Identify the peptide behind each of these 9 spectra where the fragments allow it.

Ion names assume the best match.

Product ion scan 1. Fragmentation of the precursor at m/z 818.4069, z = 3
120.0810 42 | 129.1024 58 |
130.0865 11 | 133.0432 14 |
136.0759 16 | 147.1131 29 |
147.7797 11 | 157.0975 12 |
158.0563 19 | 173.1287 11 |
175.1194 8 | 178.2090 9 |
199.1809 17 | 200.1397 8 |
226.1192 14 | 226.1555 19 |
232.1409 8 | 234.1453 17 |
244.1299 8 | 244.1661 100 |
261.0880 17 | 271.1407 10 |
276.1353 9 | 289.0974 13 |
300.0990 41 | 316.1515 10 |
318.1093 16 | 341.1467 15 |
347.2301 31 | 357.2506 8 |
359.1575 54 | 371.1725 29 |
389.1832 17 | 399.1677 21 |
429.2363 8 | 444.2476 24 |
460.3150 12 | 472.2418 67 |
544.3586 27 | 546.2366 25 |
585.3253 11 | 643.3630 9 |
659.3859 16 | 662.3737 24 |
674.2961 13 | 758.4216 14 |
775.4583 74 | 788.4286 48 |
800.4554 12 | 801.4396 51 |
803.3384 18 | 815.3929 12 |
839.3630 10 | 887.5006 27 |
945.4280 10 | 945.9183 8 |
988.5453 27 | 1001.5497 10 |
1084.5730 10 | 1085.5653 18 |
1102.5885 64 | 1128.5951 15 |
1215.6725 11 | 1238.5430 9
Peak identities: {"y10": 1102.5885, "y7": 788.4286, "immonium F": 120.0810, "y8": 887.5006, "y5": 544.3586, "y9": 988.5453, "b9-NH3++": 546.2366, "y8++": 444.2476, "y10-NH3": 1085.5653, "y6": 659.3859, "y11": 1215.6725, "y10-H2O": 1084.5730, "y1": 175.1194, "y2": 232.1409}
Rank 1: [+42.0106]-NIEKGTEFM[+15.9949]EINTVEDAIKGR isolated at M+1 (prob. 0.75); else [+42.0106]-N[+0.9840]IEKGTEFM[+15.9949]EINTVEDAIKGR (prob. 0.15)

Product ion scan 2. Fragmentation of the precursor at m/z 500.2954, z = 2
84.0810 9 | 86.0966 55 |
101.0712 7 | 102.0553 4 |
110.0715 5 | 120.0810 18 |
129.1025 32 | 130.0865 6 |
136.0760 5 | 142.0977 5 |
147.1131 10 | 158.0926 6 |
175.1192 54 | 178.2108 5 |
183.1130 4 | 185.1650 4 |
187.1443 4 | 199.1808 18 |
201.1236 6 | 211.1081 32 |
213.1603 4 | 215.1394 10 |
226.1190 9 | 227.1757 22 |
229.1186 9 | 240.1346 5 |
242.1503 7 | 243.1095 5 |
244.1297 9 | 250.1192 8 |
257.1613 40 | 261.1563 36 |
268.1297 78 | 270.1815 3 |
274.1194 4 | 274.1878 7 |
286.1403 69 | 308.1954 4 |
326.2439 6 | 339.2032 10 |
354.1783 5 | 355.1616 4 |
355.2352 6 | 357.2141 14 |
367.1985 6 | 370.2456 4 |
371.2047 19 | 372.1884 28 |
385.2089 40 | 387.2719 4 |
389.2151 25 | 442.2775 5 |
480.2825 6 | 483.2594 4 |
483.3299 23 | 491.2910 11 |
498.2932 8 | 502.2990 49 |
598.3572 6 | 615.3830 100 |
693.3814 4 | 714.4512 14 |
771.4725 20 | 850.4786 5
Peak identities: {"y5": 615.3830, "immonium L/I": 86.0966, "y1": 175.1192, "y4": 502.2990, "b2-H2O": 211.1081, "y3-NH3": 372.1884, "y3": 389.2151, "internal LI": 227.1757, "y3-H2O": 371.2047, "internal LI-CO": 199.1808, "parent-H2O++": 491.2910, "b2": 229.1186, "y5-NH3": 598.3572, "y1-NH3": 158.0926, "a2": 201.1236, "internal LIV": 326.2439, "internal IV": 213.1603, "y5++": 308.1954, "internal IV-CO": 185.1650}
Rank 1: N[+0.9840]LRLIVN[+0.9840]R (prob. 0.90)
Modified residues: deamidation on N1 and deamidation on N7 | Elemental formula: C43H78N14O13 | Precursor mass error: -11.0 ppm

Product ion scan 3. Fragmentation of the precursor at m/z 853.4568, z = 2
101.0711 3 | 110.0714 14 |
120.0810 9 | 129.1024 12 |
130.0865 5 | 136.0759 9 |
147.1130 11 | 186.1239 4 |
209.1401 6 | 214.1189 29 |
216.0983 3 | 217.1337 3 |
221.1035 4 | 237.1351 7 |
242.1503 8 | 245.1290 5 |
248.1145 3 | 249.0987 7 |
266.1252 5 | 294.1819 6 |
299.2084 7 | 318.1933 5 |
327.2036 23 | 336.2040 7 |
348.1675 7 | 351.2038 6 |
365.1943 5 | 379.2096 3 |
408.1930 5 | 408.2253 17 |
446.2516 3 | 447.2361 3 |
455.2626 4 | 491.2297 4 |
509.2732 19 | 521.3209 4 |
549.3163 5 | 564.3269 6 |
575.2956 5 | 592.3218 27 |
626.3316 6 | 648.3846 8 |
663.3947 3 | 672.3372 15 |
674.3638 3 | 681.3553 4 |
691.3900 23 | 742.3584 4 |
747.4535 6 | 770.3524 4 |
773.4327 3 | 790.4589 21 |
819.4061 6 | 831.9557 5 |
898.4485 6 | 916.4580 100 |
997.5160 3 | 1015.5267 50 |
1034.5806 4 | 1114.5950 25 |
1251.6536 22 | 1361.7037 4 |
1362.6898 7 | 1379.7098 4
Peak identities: {"y8": 916.4580, "y9": 1015.5267, "y10": 1114.5950, "y11": 1251.6536, "y5": 509.2732, "y4": 408.2253, "y6": 672.3372, "immonium H": 110.0714, "y1-H2O": 129.1024, "y1": 147.1130, "immonium F": 120.0810, "immonium Y": 136.0759, "y12-H2O": 1362.6898, "internal HV": 237.1351, "internal HVV": 336.2040, "y2": 294.1819, "y8-H2O": 898.4485, "y3": 351.2038, "internal HV-CO": 209.1401, "y7": 819.4061, "y11++": 626.3316, "internal PFY": 408.1930, "internal PF": 245.1290, "y1-NH3": 130.0865, "internal PF-CO": 217.1337, "y9-H2O": 997.5160, "internal TGG": 216.0983}
Rank 1: [+42.0106]-GLIQ[+0.9840]HVVPFYTGGFK (prob. 0.90)
Modified residues: acetylation on the N-terminus and deamidation on Q4 | Elemental formula: C83H120N18O21 | Precursor mass error: +6.7 ppm

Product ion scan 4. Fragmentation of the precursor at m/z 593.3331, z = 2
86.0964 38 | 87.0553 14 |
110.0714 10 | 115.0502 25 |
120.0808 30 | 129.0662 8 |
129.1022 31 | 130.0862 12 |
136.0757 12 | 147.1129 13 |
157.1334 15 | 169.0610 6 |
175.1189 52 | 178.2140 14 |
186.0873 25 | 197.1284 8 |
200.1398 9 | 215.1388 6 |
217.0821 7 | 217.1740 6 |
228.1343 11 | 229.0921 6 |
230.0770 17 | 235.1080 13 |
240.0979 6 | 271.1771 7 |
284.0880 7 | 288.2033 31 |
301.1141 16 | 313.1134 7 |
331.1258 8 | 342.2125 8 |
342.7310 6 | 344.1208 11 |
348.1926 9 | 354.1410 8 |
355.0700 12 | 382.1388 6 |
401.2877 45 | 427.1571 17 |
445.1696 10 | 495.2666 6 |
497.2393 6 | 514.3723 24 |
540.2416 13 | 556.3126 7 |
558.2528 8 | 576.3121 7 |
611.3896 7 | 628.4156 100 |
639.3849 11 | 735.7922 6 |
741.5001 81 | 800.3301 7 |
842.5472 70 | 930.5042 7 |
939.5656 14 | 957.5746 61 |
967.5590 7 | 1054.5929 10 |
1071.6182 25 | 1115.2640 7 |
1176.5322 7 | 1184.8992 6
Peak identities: {"y5": 628.4156, "y6": 741.5001, "y7": 842.5472, "y8": 957.5746, "y1": 175.1189, "y3": 401.2877, "immonium L/I": 86.0964, "y2": 288.2033, "y4": 514.3723, "y8-H2O": 939.5656, "immonium N": 87.0553, "internal LN": 228.1343, "y9-H2O": 1054.5929, "internal LN-CO": 200.1398, "internal TL-H2O": 197.1284, "y2-NH3": 271.1771, "y5-NH3": 611.3896, "internal DT": 217.0821, "internal TL": 215.1388}
Rank 1: [+42.0106]-AN[+0.9840]DTLNIILR (prob. 0.75); else [+42.0106]-ANDTLNIILR isolated at M+1 (prob. 0.15)

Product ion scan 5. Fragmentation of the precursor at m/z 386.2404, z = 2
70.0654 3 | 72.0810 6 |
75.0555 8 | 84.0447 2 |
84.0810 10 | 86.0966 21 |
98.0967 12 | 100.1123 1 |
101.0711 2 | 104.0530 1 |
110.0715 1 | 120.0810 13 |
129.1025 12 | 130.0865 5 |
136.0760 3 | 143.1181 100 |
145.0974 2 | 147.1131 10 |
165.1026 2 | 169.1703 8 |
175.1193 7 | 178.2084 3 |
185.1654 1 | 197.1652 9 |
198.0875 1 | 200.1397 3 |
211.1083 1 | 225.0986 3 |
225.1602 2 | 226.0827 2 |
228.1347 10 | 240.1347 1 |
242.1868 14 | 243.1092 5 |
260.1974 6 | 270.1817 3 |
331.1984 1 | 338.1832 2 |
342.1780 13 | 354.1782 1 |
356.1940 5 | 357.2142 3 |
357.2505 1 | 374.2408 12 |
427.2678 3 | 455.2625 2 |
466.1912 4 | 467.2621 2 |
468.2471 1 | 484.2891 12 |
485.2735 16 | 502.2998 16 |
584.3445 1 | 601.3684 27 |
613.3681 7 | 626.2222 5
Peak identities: {"a1": 143.1181, "y6": 601.3684, "immonium L/I": 86.0966, "y2-H2O": 242.1868, "internal GLNG": 342.1780, "y1-H2O": 129.1025, "immonium K-NH3": 84.0810, "b2": 228.1347, "y1": 147.1131, "y2": 260.1974, "y1-NH3": 130.0865, "a2": 200.1397, "a4": 427.2678, "b4": 455.2625, "b2-NH3": 211.1083, "y6-NH3": 584.3445}
Rank 1: [+42.0106]-KGLNGIK (prob. 0.99)
Modified residues: acetylation on the N-terminus | Elemental formula: C34H62N10O10 | Precursor mass error: +1.6 ppm

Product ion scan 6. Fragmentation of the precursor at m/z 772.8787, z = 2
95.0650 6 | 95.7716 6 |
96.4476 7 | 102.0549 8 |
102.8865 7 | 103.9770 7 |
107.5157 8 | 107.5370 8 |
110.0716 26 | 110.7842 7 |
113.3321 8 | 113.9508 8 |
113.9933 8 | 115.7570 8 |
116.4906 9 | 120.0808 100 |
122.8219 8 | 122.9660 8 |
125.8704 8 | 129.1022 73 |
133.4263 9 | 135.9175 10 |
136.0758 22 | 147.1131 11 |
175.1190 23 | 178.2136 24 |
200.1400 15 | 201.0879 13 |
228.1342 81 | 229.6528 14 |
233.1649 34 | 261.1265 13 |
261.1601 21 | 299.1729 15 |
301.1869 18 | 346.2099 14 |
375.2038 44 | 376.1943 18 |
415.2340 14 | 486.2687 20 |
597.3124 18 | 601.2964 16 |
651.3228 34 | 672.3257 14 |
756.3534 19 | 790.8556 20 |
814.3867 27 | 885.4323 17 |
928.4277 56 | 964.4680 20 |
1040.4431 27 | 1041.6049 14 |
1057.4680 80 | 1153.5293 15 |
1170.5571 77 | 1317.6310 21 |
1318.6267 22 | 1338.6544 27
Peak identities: {"immonium F": 120.0808, "y8": 1057.4680, "y9": 1170.5571, "y7": 928.4277, "y5": 651.3228, "y8-NH3": 1040.4431, "y6": 814.3867, "y1": 175.1190, "y10 iso1": 1318.6267, "immonium Y": 136.0758, "y10": 1317.6310, "y3": 376.1943, "y9-NH3": 1153.5293, "a3": 346.2099, "immonium E": 102.0549}
Rank 1: [+42.0106]-ALFLENYFQSNR isolated at M+1 (prob. 0.99)
Modified residues: acetylation on the N-terminus | Elemental formula: C71H102N18O21

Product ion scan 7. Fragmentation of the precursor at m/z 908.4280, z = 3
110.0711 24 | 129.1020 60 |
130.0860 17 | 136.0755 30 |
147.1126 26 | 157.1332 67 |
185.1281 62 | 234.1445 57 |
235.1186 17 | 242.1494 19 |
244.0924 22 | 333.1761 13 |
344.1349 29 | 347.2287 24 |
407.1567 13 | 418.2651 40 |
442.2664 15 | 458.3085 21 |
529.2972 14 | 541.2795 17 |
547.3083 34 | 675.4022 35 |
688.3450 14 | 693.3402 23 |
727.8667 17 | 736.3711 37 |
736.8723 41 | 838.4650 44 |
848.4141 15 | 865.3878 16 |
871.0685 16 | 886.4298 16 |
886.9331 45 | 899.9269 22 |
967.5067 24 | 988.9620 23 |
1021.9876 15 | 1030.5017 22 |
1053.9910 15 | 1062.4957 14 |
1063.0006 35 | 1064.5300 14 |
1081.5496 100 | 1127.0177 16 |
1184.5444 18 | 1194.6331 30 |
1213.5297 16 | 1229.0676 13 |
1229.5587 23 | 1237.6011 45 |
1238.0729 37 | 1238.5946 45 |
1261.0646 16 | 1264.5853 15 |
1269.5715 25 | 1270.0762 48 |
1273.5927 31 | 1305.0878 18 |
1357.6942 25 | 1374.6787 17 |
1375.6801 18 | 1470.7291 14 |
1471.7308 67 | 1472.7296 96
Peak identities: {"y9": 1081.5496, "y12": 1472.7296, "a2": 157.1332, "b2": 185.1281, "y1-H2O": 129.1020, "y2": 234.1445, "y21++ iso1": 1270.0762, "y7": 838.4650, "y12++": 736.8723, "y4": 418.2651, "y17++ iso1": 1063.0006, "y6": 675.4022, "y5": 547.3083, "y10": 1194.6331, "immonium Y": 136.0755, "y1": 147.1126, "y11": 1357.6942, "y21++": 1269.5715, "y3": 347.2287, "y8": 967.5067, "y16++": 988.9620, "internal NE": 244.0924, "y17-CH4SO++": 1030.5017, "b3": 242.1494, "y22++": 1305.0878, "y1-NH3": 130.0860, "y9++": 541.2795, "y12-H2O++": 727.8667, "y18++": 1127.0177, "y21-NH3++": 1261.0646, "y17-NH3++": 1053.9910, "internal KEAL": 442.2664, "y17++": 1062.4957, "y9-NH3": 1064.5300, "y5-H2O": 529.2972, "internal NEY": 407.1567}
Rank 1: IAGNNEFNM[+15.9949]DKDYINEYKEALSK isolated at M+1 (prob. 0.95)
Modified residues: oxidation on M9 | Elemental formula: C118H180N30O42S

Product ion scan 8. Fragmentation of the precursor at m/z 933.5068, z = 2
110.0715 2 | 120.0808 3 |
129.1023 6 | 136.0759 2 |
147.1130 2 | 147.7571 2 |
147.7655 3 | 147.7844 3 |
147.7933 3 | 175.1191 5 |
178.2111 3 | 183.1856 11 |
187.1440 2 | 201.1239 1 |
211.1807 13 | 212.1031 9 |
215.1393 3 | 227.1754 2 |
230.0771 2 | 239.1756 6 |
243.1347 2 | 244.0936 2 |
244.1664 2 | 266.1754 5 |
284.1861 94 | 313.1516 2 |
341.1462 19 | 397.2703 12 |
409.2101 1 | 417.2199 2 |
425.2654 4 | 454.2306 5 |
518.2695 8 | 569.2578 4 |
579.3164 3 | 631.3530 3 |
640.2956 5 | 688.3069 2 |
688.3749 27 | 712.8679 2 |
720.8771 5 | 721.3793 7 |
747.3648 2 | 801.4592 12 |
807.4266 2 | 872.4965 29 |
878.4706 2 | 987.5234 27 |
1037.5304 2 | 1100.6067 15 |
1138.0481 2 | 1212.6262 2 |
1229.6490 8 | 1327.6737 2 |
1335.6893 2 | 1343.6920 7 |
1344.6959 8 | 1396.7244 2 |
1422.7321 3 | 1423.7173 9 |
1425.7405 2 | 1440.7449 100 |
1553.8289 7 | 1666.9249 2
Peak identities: {"y13": 1440.7449, "y8": 872.4965, "y9": 987.5234, "y6": 688.3749, "internal PNE": 341.1462, "y10": 1100.6067, "y7": 801.4592, "y13-NH3": 1423.7173, "internal PN": 212.1031, "y4": 518.2695, "y11": 1229.6490, "y12 iso1": 1344.6959, "y14": 1553.8289, "y13++ iso1": 721.3793, "y12": 1343.6920, "y1": 175.1191, "internal PNEIDA": 640.2956, "y13++": 720.8771, "internal LPNE": 454.2306, "internal PNEID": 569.2578, "internal IT": 215.1393, "y13-H2O": 1422.7321, "y5": 631.3530, "internal IT-CO": 187.1440, "internal NE": 244.0936, "y11-NH3": 1212.6262, "y15": 1666.9249, "y3": 417.2199, "internal EI": 243.1347, "internal IL": 227.1754}
Rank 1: [+42.0106]-RILPNEIDAIGITNQR isolated at M+1 (prob. 0.90)
Modified residues: acetylation on the N-terminus | Elemental formula: C80H137N25O26

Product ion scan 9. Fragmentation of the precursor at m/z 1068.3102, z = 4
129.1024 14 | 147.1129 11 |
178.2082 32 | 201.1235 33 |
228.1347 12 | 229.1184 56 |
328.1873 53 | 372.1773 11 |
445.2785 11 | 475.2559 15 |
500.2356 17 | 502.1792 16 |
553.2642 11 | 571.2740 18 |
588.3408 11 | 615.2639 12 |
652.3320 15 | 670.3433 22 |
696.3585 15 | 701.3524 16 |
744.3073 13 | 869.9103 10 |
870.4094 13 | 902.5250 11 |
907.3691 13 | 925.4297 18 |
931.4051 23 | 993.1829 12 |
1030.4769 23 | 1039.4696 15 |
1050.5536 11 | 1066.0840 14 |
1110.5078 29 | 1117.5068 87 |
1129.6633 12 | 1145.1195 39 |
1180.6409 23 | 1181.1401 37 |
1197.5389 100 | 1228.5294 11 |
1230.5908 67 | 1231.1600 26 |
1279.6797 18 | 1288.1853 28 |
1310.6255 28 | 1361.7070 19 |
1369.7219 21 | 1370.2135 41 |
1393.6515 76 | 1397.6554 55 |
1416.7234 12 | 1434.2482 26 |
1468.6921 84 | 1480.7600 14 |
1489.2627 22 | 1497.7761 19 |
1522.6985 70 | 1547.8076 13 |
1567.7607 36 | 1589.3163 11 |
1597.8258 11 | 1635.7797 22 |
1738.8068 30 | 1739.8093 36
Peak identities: -
Rank 1: no confident match

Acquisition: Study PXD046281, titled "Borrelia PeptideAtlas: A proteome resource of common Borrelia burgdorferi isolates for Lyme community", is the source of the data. Species: Borreliella burgdorferi.